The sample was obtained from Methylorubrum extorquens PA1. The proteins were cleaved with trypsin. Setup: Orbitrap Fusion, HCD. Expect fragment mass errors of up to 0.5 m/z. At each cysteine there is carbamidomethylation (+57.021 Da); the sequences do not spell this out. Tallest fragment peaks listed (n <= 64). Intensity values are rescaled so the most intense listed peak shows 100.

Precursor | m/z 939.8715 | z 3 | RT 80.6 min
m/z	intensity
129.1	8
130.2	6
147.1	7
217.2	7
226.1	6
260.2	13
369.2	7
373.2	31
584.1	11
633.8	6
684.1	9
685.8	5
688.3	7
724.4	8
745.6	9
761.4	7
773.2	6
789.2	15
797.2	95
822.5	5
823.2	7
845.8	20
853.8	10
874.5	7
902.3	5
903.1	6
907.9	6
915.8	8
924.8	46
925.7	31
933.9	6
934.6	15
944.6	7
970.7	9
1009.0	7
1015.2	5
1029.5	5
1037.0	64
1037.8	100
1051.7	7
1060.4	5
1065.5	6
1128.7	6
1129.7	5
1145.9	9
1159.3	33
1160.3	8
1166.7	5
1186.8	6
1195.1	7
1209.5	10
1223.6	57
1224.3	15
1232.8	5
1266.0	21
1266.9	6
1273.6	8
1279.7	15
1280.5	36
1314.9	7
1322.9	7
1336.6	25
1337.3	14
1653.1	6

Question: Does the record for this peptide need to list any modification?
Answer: No, none.

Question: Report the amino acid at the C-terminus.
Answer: Residue: lysine (K).

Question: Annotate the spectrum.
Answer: y(1) (147.1) | y(2) (260.2) | y(3) (373.2) | y(6) (745.6) | y(8) (970.7) | y(10) (1128.7) | y(19)^2 (1060.4) | y(21)^2 (1195.1) | y(21)^3 (797.2) | b(9) (1051.7) | b(10) (1166.7) | b(10)^2 (584.1) | b(11) (1266.0) | b(12)^2 (684.1) | b(14)^2 (789.2) | b(15)^2 (845.8) | b(17)^2 (924.8) | b(19)^2 (1037.0) | b(21)^2 (1159.3) | b(22)^2 (1223.6) | b(23)^2 (1279.7) | b(23)^3 (853.8) | b(24)^2 (1336.6) | y(1)-18 (129.1) | b(17)-18^2 (915.8) | b(20)^3 or b(13)-17^2 (724.4) | y(10) 13C (1129.7) | b(11) 13C (1266.9)

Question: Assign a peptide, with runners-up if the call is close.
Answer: SQVDIRPVRDVTPLLGTPQPFQILK
Chance of being right: 99%

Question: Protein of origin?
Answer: 30S ribosomal protein S1 (rpsA, A0A1S1P200), residues 144 to 168.

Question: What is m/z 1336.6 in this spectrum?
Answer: Assignment for m/z 1336.6: b(24)^2, i.e. the first 24 residues (SQVDIRPVRDVTPLLGTPQPFQIL), charge 2+.

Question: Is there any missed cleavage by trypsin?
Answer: Cleavage was missed after R9, for a total of 1.